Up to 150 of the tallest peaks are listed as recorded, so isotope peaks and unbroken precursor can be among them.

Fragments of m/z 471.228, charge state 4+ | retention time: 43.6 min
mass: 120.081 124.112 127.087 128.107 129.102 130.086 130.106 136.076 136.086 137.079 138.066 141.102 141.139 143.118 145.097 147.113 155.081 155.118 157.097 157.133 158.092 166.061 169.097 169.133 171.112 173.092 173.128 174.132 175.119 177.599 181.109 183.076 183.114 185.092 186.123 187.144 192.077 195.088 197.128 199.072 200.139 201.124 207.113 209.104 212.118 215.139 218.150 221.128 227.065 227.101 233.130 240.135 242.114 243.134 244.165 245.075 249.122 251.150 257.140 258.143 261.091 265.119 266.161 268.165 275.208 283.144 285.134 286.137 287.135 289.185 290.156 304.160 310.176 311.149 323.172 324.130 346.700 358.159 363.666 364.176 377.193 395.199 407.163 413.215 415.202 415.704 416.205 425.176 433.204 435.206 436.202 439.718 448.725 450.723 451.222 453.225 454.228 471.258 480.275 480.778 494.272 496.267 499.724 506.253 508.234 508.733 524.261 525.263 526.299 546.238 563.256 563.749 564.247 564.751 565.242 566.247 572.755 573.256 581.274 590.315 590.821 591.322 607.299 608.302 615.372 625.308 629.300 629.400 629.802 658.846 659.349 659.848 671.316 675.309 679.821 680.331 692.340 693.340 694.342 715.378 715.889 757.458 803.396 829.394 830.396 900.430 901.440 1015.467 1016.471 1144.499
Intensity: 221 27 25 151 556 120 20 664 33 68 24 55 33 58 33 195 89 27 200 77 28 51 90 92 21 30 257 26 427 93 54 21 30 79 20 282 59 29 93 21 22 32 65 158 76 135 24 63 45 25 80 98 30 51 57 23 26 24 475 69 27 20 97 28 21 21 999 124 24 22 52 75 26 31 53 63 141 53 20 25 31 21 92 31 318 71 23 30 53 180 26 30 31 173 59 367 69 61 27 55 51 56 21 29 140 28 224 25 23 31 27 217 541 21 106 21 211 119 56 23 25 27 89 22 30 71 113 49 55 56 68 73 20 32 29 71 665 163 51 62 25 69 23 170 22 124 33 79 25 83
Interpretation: HFPAATLEDAHKEMER [very strong]
PTMs: none
Share of listed intensity explained: 62%
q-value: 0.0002
Organism: Treponema denticola
Measured neutral mass: 1880.883 Da
Peaks accounted for:
| m/z | ion |
|---|---|
| 120.081 | immonium F |
| 141.102 | internal-PA-CO |
| 145.097 | internal-AT-CO |
| 155.081 | internal-AT-H2O |
| 158.092 | y1-NH3 |
| 169.097 | internal-PA |
| 173.092 | internal-AT |
| 175.119 | y1 |
| 181.109 | internal-AH-CO |
| 187.144 | internal-TL-CO |
| 197.128 | internal-TL-H2O |
| 209.104 | internal-AH |
| 215.139 | internal-TL |
| 227.065 | internal-ED-H2O |
| 240.135 | internal-PAA |
| 243.134 | internal-LE |
| 245.075 | internal-ED |
| 257.140 | a2 |
| 258.143 | internal-KE |
| 261.091 | internal-EM |
| 266.161 | internal-HK |
| 285.134 | b2 |
| 286.137 | b2+i |
| 287.135 | y2-NH3 |
| 304.160 | y2 |
| 324.130 | internal-DAH |
| 358.159 | internal-LED |
| 364.176 | b3-H2O |
| 415.202 | y6²⁺ |
| 415.704 | y6²⁺+i |
| 416.205 | y6²⁺+2i |
| 435.206 | y3 |
| 450.723 | y7²⁺ |
| 451.222 | y7²⁺+i |
| 453.225 | b4 |
| 454.228 | b4+i |
| 496.267 | a5 |
| 499.724 | y8-NH3²⁺ |
| 506.253 | b5-H2O |
| 508.234 | y8²⁺ |
| 508.733 | y8²⁺+i |
| 524.261 | b5 |
| 525.263 | b5+i |
| 546.238 | y4-H2O |
| 563.749 | y9-H2O²⁺ |
| 564.247 | y4 |
| 572.755 | y9²⁺ |
| 573.256 | y9²⁺+i |
| 607.299 | b6-H2O |
| 608.302 | b6-H2O+i |
| 625.308 | b6 |
| 629.300 | y10²⁺ |
| 629.802 | y10²⁺+i |
| 671.316 | y11-NH3²⁺ |
| 675.309 | y5-NH3 |
| 679.821 | y11²⁺ |
| 692.340 | y5 |
| 693.340 | y5+i |
| 694.342 | y5+2i |
| 829.394 | y6 |
| 830.396 | y6+i |
| 900.430 | y7 |
| 901.440 | y7+i |
| 1015.467 | y8 |
| 1016.471 | y8+i |
| 1144.499 | y9 |

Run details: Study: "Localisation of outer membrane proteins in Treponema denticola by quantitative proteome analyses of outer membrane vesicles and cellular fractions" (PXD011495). The sample was taken from Treponema denticola ATCC 35405. Sample conditions: strain: ATCC 35405. The protease used was trypsin. Data were collected on Q Exactive.